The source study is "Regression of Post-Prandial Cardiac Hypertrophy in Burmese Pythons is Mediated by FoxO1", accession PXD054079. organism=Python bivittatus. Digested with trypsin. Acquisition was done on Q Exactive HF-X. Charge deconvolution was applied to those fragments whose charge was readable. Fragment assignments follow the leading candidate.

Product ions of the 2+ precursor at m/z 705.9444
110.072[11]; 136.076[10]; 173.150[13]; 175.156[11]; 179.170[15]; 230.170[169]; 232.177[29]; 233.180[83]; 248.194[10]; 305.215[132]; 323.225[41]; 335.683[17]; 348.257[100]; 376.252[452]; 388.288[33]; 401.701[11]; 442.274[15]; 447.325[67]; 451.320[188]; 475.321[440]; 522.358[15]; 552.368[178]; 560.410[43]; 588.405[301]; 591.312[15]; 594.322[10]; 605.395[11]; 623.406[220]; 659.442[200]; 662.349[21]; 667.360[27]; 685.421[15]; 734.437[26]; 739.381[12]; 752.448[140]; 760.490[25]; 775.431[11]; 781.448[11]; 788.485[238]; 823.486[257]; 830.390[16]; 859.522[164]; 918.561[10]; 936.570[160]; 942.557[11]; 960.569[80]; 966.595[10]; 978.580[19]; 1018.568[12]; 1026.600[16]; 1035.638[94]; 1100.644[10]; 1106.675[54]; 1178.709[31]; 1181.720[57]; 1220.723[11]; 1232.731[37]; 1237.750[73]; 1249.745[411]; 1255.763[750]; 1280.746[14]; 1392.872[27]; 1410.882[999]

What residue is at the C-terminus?
Lysine, K.

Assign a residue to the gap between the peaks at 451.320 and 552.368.
The spacing comes out at 101.048. That corresponds to threonine (T), residue mass 101.048.

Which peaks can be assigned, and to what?
451.320 y1 +K(tmtpro)
552.368 y2 +T
623.406 y3 +A
752.448 y4 +E
823.486 y5 +A
936.570 y6 +I
1035.638 y7 +V
376.252 b1 +(tmtpro)-A
475.321 b2 +V
588.405 b3 +I
659.442 b4 +A
788.485 b5 +E
859.522 b6 +A
960.569 b7 +T
605.395 y3-18
734.437 y4-18
918.561 y6-18
942.557 b7-18
348.257 a1
447.325 a2
560.410 a3
760.490 a5
1410.882 prec
305.215 cleaved tag

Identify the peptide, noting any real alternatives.
(tmtpro)-AVIAEATK(tmtpro)
Confidence: 0.99
Also possible: none in contention

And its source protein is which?
Multifunctional fusion protein (ALDH4A1, A0A9F3QT64), residues 526 to 533.

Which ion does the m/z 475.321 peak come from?
The peak at m/z 475.321 comes from b2, that is, the first 2 residues (AV), charge 1+.

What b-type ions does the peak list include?
b1, b2, b3, b4, b5, b6 and b7.